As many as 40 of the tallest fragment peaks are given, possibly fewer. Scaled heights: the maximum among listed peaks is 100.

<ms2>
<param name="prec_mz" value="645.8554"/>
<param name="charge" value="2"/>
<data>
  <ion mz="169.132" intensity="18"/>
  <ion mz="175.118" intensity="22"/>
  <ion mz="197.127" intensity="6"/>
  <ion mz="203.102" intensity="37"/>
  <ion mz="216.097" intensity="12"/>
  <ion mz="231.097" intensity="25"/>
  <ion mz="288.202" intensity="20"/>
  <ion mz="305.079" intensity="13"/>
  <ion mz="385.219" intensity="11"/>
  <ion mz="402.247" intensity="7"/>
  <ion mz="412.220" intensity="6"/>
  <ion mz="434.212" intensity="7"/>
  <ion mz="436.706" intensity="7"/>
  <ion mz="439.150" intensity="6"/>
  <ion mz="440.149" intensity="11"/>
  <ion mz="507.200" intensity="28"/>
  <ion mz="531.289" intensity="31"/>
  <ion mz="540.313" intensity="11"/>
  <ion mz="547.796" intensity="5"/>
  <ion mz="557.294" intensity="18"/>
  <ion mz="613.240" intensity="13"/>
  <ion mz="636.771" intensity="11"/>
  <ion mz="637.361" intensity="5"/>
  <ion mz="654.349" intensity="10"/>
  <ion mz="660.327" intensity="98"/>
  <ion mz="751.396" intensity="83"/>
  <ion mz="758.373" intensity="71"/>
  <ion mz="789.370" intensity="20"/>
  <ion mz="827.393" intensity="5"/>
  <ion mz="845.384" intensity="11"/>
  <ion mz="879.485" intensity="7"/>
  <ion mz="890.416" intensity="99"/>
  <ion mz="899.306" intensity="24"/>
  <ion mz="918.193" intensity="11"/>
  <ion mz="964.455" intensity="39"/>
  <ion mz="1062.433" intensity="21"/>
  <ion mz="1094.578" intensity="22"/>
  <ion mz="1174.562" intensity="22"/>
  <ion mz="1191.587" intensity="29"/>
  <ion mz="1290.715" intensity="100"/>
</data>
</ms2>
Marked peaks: y5 at 557.294 | y6 +P at 654.349 | y7 +P at 751.396 | y8 +K at 879.485 | y10 +SQ at 1094.578 | y10++ at 547.796 | b2 +PV at 197.127 | b4 +SQ at 412.220 | b5 +K at 540.313 | b6 +P at 637.361 | a2 at 169.132
ID: PVSQKPPPPSEK
Match probability: 80%
Other candidates: none found
Observed mass: 1289.696 Da

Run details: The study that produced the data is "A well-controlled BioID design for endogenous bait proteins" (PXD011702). Taxonomy: Homo sapiens. HCT116 cells, doxorubicin 1 µM and biotin 50 µM for 24 h, RIPA lysis, streptavidin bead enrichment of biotinylated proteins, on-bead trypsin digestion, label-free LC-MS/MS on Q Exactive (HCD). Conditions of this sample: strain: HCT116; material: cells; treatment: doxorubicin and biotin; dose: doxorubicin 1 µM; biotin 50 µM; time: 24 h; medium: McCoy's 5A with dialyzed FBS; extract: streptavidin enrichment of biotinylated proteins. Protease: trypsin. Acquisition instrument: Q Exactive. The software merged each recognised isotope cluster into one peak at charge 1.